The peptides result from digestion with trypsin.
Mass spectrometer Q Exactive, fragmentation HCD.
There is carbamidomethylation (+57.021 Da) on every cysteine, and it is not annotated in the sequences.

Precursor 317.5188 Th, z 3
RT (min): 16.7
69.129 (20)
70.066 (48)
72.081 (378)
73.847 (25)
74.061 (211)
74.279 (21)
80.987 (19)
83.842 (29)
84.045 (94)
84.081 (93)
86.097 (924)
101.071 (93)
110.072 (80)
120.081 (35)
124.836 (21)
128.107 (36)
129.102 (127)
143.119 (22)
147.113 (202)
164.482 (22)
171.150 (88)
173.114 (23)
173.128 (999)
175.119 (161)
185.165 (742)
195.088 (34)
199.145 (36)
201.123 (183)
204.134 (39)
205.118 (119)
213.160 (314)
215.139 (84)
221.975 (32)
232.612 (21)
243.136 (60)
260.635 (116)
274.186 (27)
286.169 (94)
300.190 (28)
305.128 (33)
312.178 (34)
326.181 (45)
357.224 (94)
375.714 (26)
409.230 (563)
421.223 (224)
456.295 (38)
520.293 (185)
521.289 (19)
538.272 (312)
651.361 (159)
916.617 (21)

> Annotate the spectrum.
a2 at 173.128 | L/I immonium at 86.097 | internal-VI-CO at 185.165 | y3 at 409.230 | V immonium at 72.081 | internal-VI at 213.160 | y4 at 538.272 | a1 at 74.061 | b2 at 201.123 | y1 at 175.119 | y5 at 651.361 | y3²⁺ at 205.118 | y4-H2O²⁺ at 260.635 | E-H2O immonium at 84.045 | internal-VV-CO at 171.150 | internal-IE-CO at 215.139 | H immonium at 110.072 | internal-IE at 243.136 | P immonium at 70.066 | y5²⁺ at 326.181 | internal-VV at 199.145 | y2 at 312.178 | b3 at 300.190 | y6²⁺ at 375.714

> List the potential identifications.
TVVIEPHR
Match confidence: 0.99

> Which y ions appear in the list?
y1, y2, y3, y4, y5 and y6.

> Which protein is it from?
rRNA 2'-O-methyltransferase fibrillarin (PSYICH_LOCUS13095, A0A9P0D6I9), residues 101 to 108.